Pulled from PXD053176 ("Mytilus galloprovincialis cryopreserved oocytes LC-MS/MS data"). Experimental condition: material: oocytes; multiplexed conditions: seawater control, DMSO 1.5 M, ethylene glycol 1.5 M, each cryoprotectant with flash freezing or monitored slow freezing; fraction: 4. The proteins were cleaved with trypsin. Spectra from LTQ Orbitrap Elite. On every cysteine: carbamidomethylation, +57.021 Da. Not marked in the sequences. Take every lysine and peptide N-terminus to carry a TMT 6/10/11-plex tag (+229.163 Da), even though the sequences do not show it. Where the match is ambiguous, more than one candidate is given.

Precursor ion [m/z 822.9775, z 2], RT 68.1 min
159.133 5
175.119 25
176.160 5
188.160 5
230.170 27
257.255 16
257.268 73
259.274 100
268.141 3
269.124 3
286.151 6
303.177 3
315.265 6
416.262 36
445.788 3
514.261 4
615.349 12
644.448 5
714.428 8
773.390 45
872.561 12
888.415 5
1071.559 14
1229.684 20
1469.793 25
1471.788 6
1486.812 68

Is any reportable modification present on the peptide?
Nope.

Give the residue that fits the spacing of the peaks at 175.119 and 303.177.
They sit 128.058 apart, and that matches glutamine (Q) (residue mass 128.059).

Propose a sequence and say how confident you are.
GKLDGNADLQR
Reliability: confident

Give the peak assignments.
ion	m/z
y(1)+	175.119
cleaved tag	230.170
y(2)-NH3+	286.151
y(2)+	303.177
y(3)+	416.262
y(4)-NH3+	514.261
b(8)++	615.349
b(2)+	644.448
y(7)+	773.390
b(4)+	872.561
y(8)+	888.415
b(8)+	1229.684

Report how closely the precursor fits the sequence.
+2.7 ppm, based on a calculated m/z of 822.9753.

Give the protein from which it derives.
Isocitrate dehydrogenase [NADP] (I1VYX6), residues 381 to 391; it is shared, with other genes numbering 2.

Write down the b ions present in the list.
b2, b4 and b8.

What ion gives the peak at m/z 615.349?
m/z 615.349 corresponds to b(8)++, i.e. the first 8 residues (GKLDGNAD), charge 2+.